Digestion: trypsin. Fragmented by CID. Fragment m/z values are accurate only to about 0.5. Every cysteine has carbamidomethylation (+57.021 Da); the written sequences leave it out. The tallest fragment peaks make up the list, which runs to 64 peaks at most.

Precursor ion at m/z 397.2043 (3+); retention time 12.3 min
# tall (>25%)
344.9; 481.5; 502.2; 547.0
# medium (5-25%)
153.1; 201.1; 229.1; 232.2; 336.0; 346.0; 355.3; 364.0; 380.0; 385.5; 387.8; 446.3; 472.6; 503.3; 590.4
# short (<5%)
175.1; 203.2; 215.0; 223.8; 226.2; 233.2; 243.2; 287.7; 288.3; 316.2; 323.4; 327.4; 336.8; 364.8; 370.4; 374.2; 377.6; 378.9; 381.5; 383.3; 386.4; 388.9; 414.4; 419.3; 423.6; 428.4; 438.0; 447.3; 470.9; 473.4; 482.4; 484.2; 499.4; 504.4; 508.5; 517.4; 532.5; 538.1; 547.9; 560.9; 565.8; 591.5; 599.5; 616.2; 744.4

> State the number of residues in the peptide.
Its length is 11 residues.

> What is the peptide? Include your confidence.
PMSADNKTLGR, firm

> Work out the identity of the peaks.
y1 175.1; a2 201.1; b2 229.1; y2 232.2; y5 2+ 287.7; y6-H2O 2+ 336.0; y6 2+ 344.9; b7-H2O 2+ or b7-NH3 2+ 364.0; y4 446.3; y4 iso1 447.3; y9 2+ 481.5; b5-H2O 484.2; b5 502.2; b5 iso1 503.3; y10 2+ 547.0; b6 616.2; b7 744.4